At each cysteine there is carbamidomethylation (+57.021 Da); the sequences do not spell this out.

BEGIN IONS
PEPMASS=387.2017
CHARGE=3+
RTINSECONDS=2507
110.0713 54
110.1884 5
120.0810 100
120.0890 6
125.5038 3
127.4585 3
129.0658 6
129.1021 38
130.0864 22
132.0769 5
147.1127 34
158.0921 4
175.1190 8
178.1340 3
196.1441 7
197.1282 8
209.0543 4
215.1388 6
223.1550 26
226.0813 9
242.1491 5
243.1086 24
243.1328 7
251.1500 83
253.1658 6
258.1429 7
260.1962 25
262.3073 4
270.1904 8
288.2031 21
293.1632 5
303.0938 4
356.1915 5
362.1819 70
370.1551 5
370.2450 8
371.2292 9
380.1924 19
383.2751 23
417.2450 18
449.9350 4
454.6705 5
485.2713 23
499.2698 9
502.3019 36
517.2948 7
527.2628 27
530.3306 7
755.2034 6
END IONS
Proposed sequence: HLEFMNQLK, probability 99%
Mods: none; Molecular formula: C52H82N14O14S; Theoretical neutral mass: 1158.5856 Da; Precursor mass error: -2.0 ppm; Bonds covered: 6 of 8; Protein: Kinesin light chain 1 (KLC1, Q07866); Position in protein: 147-155; Protein's organism: Homo sapiens; Precursor neutral mass: 1158.583 Da; Residues whose order the peaks leave open: H1-L2, N6-Q7
Annotated peaks: H immonium = 110.07; F immonium = 120.08; y1-18 = 129.10; y1-17 = 130.09; y1 = 147.11; int LE-28 = 215.14; a2 = 223.16; int QL = 242.15; int NQ = 243.11; int LE = 243.13; b2 = 251.15; y2 = 260.20; int NQL = 356.19; b3-18 = 362.18; y3-18 = 370.25; y3-17 = 371.23; b3 = 380.19; y4-17 = 485.27; a4 = 499.27; y4 = 502.30; b4 = 527.26

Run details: Material from Homo sapiens was analysed. Enzyme used for proteolysis: trypsin. Fragmentation by HCD.